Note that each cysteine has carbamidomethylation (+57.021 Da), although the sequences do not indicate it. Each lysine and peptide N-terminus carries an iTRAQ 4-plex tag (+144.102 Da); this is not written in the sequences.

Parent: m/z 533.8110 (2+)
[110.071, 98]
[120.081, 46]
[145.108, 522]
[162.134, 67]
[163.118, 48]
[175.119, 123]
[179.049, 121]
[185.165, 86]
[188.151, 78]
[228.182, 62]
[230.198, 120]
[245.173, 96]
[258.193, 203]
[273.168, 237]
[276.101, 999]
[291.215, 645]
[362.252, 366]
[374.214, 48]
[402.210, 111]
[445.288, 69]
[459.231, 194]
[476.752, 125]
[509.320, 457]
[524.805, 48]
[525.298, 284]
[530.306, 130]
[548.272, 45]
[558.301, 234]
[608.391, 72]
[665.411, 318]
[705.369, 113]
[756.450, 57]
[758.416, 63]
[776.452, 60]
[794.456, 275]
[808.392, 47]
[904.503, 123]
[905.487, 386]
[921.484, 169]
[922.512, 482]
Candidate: QEGVFAK
Reliability: 0.99
PTMs: only the fixed ones
Elemental formula: C43[13C]6H79N11[15N]2O13
Precursor mass error: +1.1 ppm
Explained intensity: 54%
Cleavages seen: 6 of 6
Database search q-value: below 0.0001
Order not shown by the fragments: none
Fragment assignments: 291.215 [y1], 145.108 [whole tag], 509.320 [y3], 362.252 [y2], 665.411 [y5], 525.298 [precursor-NH3²⁺], 794.456 [y6], 273.168 [b1], 558.301 [b4], 459.231 [b3], 530.306 [a4], 705.369 [b5], 402.210 [b2], 245.173 [a1], 608.391 [y4], 374.214 [a2], 524.805 [precursor-H2O²⁺], 120.081 [imm F]

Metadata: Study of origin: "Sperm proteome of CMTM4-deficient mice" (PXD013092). The sample originates from Mus musculus. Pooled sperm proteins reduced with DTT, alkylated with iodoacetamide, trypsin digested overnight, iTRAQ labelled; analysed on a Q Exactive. Conditions of this sample: material: sperm; itraq mix: Cmtm4 knockout and wild type. Proteolytic enzyme: trypsin. MS/MS acquired on Q Exactive.